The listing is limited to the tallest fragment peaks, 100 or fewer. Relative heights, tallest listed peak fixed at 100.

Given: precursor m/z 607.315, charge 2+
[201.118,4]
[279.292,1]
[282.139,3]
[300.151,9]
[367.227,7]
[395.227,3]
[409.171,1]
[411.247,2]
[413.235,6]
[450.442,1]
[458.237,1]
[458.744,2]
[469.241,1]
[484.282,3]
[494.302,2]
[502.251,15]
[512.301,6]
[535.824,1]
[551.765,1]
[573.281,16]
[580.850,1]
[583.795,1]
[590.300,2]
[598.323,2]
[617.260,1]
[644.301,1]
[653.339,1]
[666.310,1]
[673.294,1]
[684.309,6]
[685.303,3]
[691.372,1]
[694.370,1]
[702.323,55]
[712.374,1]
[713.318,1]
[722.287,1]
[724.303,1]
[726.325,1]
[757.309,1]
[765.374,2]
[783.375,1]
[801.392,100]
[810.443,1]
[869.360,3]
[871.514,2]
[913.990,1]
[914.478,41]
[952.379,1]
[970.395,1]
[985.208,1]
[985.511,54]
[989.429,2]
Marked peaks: 702.323 = y6, 801.392 = y7 +V, 914.478 = y8 +L, 985.511 = y9 +A, 300.151 = b3 +EVA, 413.235 = b4 +L, 512.301 = b5 +V, 684.309 = y6-H2O, 685.303 = y6-NH3, 783.375 = y7-H2O, 282.139 = b3-H2O, 395.227 = b4-H2O, 201.118 = a2
First choice: EVALVVDPDEK
ID confidence: likely
Alternatives: EVLAVVDPDEK (unlikely)
The peaks leave doubt about the order of one residue pair.

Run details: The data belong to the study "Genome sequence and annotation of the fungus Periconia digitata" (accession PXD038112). This one is from Periconia digitata. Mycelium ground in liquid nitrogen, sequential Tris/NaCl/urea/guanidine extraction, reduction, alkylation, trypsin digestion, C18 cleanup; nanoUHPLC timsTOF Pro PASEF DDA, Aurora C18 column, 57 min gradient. Proteins were digested with trypsin. Spectra from timsTOF Pro.